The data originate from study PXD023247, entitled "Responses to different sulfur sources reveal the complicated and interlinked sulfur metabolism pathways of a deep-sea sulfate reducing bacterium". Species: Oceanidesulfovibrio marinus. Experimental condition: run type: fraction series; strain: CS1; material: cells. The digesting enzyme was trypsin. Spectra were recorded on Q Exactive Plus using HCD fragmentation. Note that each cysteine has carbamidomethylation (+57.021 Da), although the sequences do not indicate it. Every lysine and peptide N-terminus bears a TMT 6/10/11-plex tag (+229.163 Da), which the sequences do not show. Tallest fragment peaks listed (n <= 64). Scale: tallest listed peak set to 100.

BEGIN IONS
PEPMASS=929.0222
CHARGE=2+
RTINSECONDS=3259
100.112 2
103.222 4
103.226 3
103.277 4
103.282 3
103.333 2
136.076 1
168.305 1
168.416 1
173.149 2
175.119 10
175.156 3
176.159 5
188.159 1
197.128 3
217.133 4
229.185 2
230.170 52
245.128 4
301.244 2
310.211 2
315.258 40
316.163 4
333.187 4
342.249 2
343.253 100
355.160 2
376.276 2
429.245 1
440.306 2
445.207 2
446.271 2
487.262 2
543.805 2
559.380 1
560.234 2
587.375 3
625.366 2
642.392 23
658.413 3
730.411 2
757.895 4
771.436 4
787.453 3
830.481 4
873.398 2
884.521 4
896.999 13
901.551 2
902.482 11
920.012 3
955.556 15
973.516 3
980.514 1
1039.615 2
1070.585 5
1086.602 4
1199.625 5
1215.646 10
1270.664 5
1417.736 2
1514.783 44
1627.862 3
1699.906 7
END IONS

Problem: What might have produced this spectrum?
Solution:
1. LPFAEN(deam)ALEPVISAR (confidence 0.99)

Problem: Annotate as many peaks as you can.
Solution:
- y1 +R, 175.119
- y3 +SA, 333.187
- y4 +I, 446.271
- y6 +PV, 642.392
- y7 +E, 771.436
- y8 +L, 884.521
- y9 +A, 955.556
- y10 +N(deam), 1070.585
- y11 +E, 1199.625
- y12 +A, 1270.664
- y13 +F, 1417.736
- y14 +P, 1514.783
- y14++, 757.895
- b1 +L, 343.253
- b2 +P, 440.306
- b3 +F, 587.375
- b4 +A, 658.413
- b5 +E, 787.453
- b6 +N(deam), 902.482
- b7 +A, 973.516
- b8 +L, 1086.602
- b9 +E, 1215.646
- y3-NH3, 316.163
- y4-NH3, 429.245
- y6-NH3, 625.366
- a1, 315.258
- a3, 559.380
- precursor-H2O++, 920.012
- PV internal, 197.128
- PF-CO internal, 217.133
- PF internal, 245.128
- PVI internal, 310.211
- PFAE internal, 445.207
- PFAEN(deam) internal, 560.234
- cleaved tag, 230.170

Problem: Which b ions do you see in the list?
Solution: b1, b2, b3, b4, b5, b6, b7, b8 and b9.

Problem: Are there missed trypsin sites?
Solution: None present.

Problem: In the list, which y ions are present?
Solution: y1, y3, y4, y6, y7, y8, y9, y10, y11, y12, y13 and y14.